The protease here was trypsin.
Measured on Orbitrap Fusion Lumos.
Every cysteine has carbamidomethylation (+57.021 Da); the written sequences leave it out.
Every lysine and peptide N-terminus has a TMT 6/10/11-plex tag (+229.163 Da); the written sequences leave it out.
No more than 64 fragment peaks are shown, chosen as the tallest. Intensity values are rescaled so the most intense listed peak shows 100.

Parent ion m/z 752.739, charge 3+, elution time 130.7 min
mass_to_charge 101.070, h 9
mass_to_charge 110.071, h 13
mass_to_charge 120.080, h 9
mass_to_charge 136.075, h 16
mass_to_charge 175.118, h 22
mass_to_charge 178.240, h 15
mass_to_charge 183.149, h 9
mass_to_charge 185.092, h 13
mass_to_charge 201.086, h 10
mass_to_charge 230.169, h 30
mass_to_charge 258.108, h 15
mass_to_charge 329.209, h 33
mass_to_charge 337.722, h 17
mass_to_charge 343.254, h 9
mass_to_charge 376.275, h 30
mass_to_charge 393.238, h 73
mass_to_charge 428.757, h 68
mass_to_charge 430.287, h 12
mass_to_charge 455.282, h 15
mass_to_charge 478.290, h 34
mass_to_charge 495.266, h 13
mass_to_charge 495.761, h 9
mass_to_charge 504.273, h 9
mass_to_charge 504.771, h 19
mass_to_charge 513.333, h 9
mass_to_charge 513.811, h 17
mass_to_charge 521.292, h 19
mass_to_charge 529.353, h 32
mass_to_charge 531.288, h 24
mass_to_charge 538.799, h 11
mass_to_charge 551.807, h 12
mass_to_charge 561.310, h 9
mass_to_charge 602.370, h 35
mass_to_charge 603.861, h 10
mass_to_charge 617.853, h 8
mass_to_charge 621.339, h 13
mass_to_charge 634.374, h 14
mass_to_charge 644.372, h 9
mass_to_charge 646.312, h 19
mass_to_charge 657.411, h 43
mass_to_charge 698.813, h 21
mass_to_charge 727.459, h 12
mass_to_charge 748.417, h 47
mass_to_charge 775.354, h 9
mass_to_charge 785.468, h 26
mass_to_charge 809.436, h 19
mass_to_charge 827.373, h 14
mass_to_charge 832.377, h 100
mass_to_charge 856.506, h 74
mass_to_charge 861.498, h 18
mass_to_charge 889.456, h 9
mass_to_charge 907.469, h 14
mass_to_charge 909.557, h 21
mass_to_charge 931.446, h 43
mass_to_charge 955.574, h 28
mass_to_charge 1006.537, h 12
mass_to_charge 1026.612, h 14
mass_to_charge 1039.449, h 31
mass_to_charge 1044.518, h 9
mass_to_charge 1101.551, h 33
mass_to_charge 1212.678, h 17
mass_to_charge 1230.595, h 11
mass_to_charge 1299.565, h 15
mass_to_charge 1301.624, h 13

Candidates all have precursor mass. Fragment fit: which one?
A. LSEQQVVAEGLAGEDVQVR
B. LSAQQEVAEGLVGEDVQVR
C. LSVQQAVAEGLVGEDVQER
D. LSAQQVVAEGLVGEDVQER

Choice C (LSVQQAVAEGLVGEDVQER).

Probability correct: 99%
Annotation:
m/z 101.070: immonium Q
m/z 175.118: y1
m/z 230.169: whole tag
m/z 258.108: int. AEG
m/z 343.254: b1
m/z 430.287: b2
m/z 529.353: b3
m/z 531.288: y4
m/z 646.312: y5
m/z 657.411: b4
m/z 775.354: y6
m/z 785.468: b5
m/z 832.377: y7
m/z 856.506: b6
m/z 931.446: y8
m/z 955.574: b7
m/z 1026.612: b8
m/z 1044.518: y9
m/z 1101.551: y10
m/z 1212.678: b10
m/z 1230.595: y11
m/z 1301.624: y12